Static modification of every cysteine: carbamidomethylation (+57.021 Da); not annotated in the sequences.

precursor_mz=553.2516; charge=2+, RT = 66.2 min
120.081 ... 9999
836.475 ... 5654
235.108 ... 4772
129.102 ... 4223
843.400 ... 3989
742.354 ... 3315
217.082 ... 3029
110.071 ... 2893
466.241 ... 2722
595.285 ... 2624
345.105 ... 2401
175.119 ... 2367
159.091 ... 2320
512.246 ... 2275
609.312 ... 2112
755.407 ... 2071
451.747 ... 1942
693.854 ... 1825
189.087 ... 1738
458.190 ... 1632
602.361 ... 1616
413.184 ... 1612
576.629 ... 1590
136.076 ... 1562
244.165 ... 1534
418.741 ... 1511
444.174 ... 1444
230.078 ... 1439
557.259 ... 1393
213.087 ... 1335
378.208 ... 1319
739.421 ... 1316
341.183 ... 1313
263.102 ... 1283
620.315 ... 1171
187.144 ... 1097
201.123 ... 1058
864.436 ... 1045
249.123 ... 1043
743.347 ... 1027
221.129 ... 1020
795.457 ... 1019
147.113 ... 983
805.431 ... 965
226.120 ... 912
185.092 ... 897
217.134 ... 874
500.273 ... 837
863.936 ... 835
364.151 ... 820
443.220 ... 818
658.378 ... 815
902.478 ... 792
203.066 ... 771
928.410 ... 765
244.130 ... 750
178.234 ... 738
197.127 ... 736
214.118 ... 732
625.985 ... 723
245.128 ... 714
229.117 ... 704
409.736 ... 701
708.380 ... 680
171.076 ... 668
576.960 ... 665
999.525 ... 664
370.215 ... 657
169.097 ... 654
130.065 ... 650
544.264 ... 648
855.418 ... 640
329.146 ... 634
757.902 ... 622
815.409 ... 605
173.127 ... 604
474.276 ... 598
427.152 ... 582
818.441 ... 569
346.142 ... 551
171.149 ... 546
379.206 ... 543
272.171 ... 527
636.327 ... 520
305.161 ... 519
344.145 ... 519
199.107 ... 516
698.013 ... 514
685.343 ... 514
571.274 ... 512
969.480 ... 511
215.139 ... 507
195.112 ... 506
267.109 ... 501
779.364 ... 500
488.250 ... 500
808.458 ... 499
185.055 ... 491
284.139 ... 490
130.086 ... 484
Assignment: DFTFEGFSR (very strong, 99%)
Modifications: none
Calculated monoisotopic mass: 1104.4876 Da
Mass error: +0.9 ppm
Share of listed intensity explained: 25%
Bond coverage: 5 of 8
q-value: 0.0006
Taxon: Mus musculus
Observed mass: 1104.489 Da
Ions assigned: y1 = 175.119, y4 = 466.241, y5 = 595.285, y6 = 742.354, y7 = 843.400, b2 = 263.102, b3 = 364.151, y2-NH3 = 245.128, b3-H2O = 346.142, a2 = 235.108, immonium F = 120.081

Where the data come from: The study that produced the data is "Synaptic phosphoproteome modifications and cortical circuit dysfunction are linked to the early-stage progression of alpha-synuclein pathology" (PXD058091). The specimen is from Mus musculus. Experimental condition: strain: C57; material: sensorimotor cortex homogenate; treatment: alpha-synuclein preformed fibrils; time: 3 months post-injection; extract: phosphopeptide enrichment (PolyMAC). Proteolytic enzyme: trypsin. Spectra were recorded on Orbitrap Fusion Lumos using HCD fragmentation.